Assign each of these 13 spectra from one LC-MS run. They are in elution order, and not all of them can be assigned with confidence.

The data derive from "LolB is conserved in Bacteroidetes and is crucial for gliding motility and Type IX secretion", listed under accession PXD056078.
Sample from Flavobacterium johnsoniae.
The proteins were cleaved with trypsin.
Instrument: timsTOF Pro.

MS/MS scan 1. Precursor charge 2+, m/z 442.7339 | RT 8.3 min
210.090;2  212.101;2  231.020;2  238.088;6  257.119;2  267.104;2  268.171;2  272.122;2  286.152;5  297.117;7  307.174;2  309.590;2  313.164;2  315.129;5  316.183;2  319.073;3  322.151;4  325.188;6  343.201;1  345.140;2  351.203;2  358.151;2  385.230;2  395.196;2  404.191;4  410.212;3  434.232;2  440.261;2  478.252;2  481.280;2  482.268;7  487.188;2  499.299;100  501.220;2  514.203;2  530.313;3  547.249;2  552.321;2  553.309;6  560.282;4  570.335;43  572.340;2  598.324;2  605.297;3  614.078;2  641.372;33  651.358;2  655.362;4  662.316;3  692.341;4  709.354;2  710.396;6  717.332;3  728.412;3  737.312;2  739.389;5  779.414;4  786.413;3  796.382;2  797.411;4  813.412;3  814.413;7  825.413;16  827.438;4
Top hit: SSS[-18.0106]AAPVQR - 0.50 / SS[-18.0106]SAAPVQR - 0.35
Neutral mass: 883.453 Da
Matched peaks (top candidate): 499.30 -> y4, 570.34 -> y5, 641.37 -> y6, 710.40 -> y7, 315.13 -> b4, 286.15 -> y2-NH3, 482.27 -> y4-NH3, 553.31 -> y5-NH3, 779.41 -> y8-H2O, 297.12 -> b4-H2O, 692.34 -> b8-H2O, 212.10 -> internal-S[-18.0106]AA, 325.19 -> internal-PVQ

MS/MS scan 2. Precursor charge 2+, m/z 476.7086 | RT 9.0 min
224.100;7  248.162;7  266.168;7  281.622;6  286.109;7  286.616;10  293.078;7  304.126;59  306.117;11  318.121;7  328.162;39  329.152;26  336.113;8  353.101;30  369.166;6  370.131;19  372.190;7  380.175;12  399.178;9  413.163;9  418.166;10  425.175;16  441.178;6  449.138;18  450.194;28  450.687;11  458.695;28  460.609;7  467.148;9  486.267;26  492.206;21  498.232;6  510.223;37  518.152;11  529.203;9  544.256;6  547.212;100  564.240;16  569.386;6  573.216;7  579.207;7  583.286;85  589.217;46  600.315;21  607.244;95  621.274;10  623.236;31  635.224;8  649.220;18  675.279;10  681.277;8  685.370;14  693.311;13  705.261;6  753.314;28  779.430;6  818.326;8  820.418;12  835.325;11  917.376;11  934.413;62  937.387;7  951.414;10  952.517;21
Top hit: QAENPDVR plus an aluminium ion in place of three protons (+23.958 Da), site not determined - 0.40
Neutral mass: 951.403 Da
Matched peaks: 486.27 -> y4, 600.32 -> y5, 753.31 -> y6, 353.10 -> b3, 467.15 -> b4, 372.19 -> y3-NH3, 583.29 -> y5-NH3, 449.14 -> b4-H2O

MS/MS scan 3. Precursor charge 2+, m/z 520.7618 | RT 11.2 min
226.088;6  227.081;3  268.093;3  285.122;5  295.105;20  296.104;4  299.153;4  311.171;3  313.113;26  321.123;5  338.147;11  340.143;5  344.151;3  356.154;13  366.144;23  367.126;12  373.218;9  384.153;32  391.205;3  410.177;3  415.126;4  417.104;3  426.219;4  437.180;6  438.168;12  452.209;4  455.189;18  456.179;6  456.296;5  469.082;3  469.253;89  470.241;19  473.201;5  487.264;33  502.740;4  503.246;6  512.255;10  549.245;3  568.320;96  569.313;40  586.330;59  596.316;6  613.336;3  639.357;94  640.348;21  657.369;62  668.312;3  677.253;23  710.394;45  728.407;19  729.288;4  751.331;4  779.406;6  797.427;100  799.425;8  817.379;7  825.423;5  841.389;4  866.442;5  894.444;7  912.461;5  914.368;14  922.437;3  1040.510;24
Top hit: ENS[-18.0106]AAVNTPR - 0.90
Chemical formula: C42H69N15O16 | Calculated monoisotopic mass: 1039.5047 Da | Share of listed intensity explained: 83% | Neutral mass: 1039.509 Da
Matched peaks: 373.22 -> y3, 487.26 -> y4, 586.33 -> y5, 657.37 -> y6, 728.41 -> y7, 797.43 -> y8, 313.11 -> b3, 384.15 -> b4, 455.19 -> b5, 469.25 -> y4-H2O, 470.24 -> y4-NH3, 568.32 -> y5-H2O, 569.31 -> y5-NH3, 639.36 -> y6-H2O, 640.35 -> y6-NH3, 710.39 -> y7-H2O, 779.41 -> y8-H2O, 894.44 -> y9-NH3, 295.11 -> b3-H2O, 366.14 -> b4-H2O, 367.13 -> b4-NH3, 437.18 -> b5-H2O, 438.17 -> b5-NH3, 751.33 -> b8-H2O, 285.12 -> a3, 356.15 -> a4, 512.26 -> precursor-NH3++, 1040.51 -> precursor, 311.17 -> internal-S[-18.0106]AAV

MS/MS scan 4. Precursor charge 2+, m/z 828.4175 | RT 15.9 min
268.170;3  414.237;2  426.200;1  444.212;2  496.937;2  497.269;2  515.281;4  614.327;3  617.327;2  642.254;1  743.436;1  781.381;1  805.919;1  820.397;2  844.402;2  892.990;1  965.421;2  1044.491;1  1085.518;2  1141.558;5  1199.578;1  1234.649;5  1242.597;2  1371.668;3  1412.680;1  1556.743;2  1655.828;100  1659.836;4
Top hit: VK[+57.0215]ETPSLDDAGNQPK - 0.35
Neutral mass: 1654.820 Da
Matched peaks: 614.33 -> y6, 1044.49 -> y10, 1141.56 -> y11, 1242.60 -> y12, 1556.74 -> y14, 414.24 -> b3, 515.28 -> b4, 1412.68 -> b13, 268.17 -> b2-NH3, 497.27 -> b4-H2O, 1655.83 -> precursor

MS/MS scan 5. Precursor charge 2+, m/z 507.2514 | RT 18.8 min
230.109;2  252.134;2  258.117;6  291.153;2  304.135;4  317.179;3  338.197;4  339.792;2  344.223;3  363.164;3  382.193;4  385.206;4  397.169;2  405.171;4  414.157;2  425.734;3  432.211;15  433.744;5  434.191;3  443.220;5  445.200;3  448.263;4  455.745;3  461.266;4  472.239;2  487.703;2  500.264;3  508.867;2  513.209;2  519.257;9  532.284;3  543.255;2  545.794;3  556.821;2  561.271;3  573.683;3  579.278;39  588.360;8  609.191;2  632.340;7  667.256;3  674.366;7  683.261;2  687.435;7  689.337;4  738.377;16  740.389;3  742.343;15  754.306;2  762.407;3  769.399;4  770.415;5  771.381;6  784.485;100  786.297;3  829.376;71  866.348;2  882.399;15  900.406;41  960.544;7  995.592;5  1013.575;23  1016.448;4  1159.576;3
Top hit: LASYFDT[-18.0106]SK - 0.30 / IASYFDT[-18.0106]SK - 0.30 / LASYFDTS[-18.0106]K - 0.20 / LASYFD[-18.0106]TSK - 0.10
Neutral mass: 1012.488 Da
Matched peaks (top candidate): 317.18 -> y3, 432.21 -> y4, 579.28 -> y5, 742.34 -> y6, 829.38 -> y7, 900.41 -> y8, 561.27 -> y5-H2O, 363.16 -> y6-NH3++, 882.40 -> y8-H2O

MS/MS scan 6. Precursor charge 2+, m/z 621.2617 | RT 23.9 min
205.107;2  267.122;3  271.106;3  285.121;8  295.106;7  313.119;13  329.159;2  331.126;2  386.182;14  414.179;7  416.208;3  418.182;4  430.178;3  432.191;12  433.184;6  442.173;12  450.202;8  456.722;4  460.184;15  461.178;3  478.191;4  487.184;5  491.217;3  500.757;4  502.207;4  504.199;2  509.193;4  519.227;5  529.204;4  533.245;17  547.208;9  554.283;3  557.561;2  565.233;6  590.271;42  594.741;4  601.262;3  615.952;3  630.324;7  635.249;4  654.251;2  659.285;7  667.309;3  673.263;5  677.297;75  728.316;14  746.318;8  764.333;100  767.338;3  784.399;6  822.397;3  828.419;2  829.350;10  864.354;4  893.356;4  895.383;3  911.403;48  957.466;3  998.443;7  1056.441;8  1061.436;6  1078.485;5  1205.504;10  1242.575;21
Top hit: EGGSFSSGFGN[-17.0265]GR - 0.70
Neutral mass: 1240.509 Da
Matched peaks: 329.16 -> y3, 386.18 -> y4, 533.25 -> y5, 590.27 -> y6, 677.30 -> y7, 764.33 -> y8, 911.40 -> y9, 998.44 -> y10, 331.13 -> b4, 478.19 -> b5, 565.23 -> b6, 659.29 -> y7-H2O, 746.32 -> y8-H2O, 519.23 -> y11-H2O++, 313.12 -> b4-H2O, 460.18 -> b5-H2O, 547.21 -> b6-H2O, 450.20 -> a5

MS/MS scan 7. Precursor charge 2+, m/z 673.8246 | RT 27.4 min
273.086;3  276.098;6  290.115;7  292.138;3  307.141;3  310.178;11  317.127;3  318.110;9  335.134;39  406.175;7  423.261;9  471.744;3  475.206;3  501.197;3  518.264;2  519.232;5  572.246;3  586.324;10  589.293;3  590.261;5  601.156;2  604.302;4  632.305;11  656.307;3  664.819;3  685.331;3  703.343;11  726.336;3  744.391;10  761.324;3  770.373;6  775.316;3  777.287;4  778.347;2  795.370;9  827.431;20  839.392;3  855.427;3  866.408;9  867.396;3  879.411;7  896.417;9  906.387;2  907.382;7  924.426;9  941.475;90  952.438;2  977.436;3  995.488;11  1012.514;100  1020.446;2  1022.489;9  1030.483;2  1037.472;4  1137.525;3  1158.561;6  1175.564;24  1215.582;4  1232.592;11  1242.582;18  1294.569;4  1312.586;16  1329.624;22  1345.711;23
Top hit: NGYANT[-18.0106]ASYLYK - 0.85
Chemical formula: C62H87N15O19 | Calculated monoisotopic mass: 1345.6303 Da | Share of listed intensity explained: 60% | Neutral mass: 1345.635 Da
Matched peaks: 310.18 -> y2, 423.26 -> y3, 586.32 -> y4, 744.39 -> y6, 827.43 -> y7, 941.48 -> y8, 1012.51 -> y9, 1175.56 -> y10, 1232.59 -> y11, 335.13 -> b3, 406.18 -> b4, 761.32 -> b8, 1037.47 -> b10, 995.49 -> y9-NH3, 1158.56 -> y10-NH3, 1215.58 -> y11-NH3, 317.13 -> b3-H2O, 318.11 -> b3-NH3, 906.39 -> b9-H2O, 1020.45 -> b10-NH3, 307.14 -> a3, 664.82 -> precursor-H2O++

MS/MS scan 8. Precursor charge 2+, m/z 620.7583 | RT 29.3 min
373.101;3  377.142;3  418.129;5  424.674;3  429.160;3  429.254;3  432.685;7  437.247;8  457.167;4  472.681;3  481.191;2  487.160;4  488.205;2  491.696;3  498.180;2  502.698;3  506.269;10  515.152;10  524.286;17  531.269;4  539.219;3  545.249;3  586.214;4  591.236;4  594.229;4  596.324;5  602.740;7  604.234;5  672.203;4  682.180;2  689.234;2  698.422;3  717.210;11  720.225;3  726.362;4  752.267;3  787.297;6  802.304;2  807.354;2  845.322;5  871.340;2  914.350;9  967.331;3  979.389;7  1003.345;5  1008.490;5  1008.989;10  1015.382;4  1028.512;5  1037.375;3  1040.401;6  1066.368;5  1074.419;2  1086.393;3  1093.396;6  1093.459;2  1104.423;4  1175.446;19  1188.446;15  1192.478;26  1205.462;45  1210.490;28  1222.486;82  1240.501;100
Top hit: unknown
Neutral mass: 1239.502 Da

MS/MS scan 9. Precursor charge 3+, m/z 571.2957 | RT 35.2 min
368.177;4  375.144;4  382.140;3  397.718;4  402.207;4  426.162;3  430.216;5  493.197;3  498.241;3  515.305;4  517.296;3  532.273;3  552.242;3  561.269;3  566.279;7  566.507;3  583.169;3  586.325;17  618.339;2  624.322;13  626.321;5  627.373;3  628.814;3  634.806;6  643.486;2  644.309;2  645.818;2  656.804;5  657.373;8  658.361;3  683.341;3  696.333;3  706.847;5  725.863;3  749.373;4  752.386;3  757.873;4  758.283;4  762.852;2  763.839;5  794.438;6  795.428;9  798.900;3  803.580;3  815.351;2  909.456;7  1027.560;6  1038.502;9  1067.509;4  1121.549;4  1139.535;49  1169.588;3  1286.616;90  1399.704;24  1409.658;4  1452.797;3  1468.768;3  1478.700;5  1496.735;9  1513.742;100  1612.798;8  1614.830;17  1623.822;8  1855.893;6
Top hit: VVNLFTEDHAALT[-18.0106]GSR - 0.50 / VVNLFTEDHAALTGS[-18.0106]R - 0.35
Neutral mass: 1710.865 Da
Matched peaks (top candidate): 402.21 -> y4, 586.33 -> y6, 657.37 -> y7, 794.44 -> y8, 397.72 -> y8++, 909.46 -> y9, 1038.50 -> y10, 1139.54 -> y11, 1286.62 -> y12, 1399.70 -> y13, 1513.74 -> y14, 1612.80 -> y15, 725.86 -> b14++, 1121.55 -> y11-H2O, 561.27 -> y11-H2O++, 634.81 -> y12-H2O++, 1496.74 -> y14-NH3, 493.20 -> internal-FTED

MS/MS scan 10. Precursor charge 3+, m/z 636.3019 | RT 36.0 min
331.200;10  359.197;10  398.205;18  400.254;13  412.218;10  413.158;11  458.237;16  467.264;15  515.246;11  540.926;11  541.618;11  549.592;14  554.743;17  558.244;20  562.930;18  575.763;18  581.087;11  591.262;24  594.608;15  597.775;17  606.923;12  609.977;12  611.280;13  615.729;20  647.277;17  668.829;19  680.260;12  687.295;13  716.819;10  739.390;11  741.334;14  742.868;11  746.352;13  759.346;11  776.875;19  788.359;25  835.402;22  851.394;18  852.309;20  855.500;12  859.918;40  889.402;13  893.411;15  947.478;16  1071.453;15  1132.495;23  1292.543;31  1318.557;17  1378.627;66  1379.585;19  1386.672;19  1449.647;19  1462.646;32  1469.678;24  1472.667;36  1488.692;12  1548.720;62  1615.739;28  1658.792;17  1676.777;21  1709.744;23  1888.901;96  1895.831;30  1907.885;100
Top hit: TSGLGIADPIATNDTPEGR with a sodium ion in place of a proton (+21.982 Da); the site is not settled - 0.40
Neutral mass: 1905.884 Da
Matched peaks: 458.24 -> y4, 788.36 -> y7, 889.40 -> y8, 1378.63 -> y13, 746.35 -> y14++, 1548.72 -> y15, 859.92 -> y17++, 359.20 -> b4, 947.48 -> b10, 851.39 -> y17-NH3++, 398.21 -> b5-H2O, 331.20 -> a4

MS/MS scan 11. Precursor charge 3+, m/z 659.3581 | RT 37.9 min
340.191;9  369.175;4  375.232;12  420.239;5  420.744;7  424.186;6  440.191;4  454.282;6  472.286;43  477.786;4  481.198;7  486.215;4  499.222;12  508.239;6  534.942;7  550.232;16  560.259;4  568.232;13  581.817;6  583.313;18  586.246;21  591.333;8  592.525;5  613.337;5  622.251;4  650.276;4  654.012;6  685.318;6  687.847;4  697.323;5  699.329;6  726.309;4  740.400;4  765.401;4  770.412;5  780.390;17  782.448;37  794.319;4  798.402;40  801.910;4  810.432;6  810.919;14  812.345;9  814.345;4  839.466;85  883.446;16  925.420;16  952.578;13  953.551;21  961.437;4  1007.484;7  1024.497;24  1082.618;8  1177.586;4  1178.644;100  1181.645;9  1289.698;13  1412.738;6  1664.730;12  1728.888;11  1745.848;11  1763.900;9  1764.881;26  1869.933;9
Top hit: not identified
Neutral mass: 1975.052 Da

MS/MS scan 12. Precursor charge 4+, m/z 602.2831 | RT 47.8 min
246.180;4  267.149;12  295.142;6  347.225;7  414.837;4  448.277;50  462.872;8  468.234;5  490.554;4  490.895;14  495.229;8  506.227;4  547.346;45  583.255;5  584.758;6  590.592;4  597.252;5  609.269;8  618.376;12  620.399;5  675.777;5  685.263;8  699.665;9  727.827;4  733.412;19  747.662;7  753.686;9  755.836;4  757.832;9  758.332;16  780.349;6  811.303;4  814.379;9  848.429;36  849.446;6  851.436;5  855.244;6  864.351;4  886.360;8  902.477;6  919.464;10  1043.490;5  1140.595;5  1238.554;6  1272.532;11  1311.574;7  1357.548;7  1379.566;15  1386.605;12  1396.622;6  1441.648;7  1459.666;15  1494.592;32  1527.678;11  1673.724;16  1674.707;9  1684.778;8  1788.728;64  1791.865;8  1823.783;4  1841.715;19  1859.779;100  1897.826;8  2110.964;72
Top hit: FFAENLGILDNNTADDAVTTVK with a calcium ion in place of two protons (+37.947 Da); the site is not settled - 0.90
Neutral mass: 2405.103 Da
Matched peaks: 246.18 -> y2, 347.23 -> y3, 448.28 -> y4, 547.35 -> y5, 618.38 -> y6, 733.41 -> y7, 848.43 -> y8, 919.46 -> y9, 757.83 -> y14++, 814.38 -> y15++, 1684.78 -> y16, 295.14 -> b2, 495.23 -> b4, 609.27 -> b5, 1272.53 -> b11, 1386.61 -> b12, 1673.72 -> b15, 1788.73 -> b16, 1859.78 -> b17, 267.15 -> a2, 758.33 -> y14++ 13C

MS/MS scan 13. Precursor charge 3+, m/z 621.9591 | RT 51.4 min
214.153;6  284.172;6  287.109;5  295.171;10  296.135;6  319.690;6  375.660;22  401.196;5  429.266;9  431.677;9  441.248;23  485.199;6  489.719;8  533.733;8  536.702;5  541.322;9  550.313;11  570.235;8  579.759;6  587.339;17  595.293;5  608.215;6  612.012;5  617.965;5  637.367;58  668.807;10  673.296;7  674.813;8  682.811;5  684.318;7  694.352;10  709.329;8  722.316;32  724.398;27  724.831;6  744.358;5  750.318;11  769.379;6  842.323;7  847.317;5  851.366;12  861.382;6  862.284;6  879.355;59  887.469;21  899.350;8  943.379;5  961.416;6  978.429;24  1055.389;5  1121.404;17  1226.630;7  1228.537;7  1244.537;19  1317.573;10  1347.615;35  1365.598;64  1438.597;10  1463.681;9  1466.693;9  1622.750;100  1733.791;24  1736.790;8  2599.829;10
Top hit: LESAVPVEVYSPVFFK and an iron(III) ion in place of three protons (+52.911 Da), position not fixed by the fragments - 0.40
Neutral mass: 1862.855 Da
Matched peaks: 441.25 -> y3, 637.37 -> y5, 724.40 -> y6, 887.47 -> y7, 682.81 -> y11++, 1463.68 -> y12, 401.20 -> b4, 1733.79 -> y15-NH3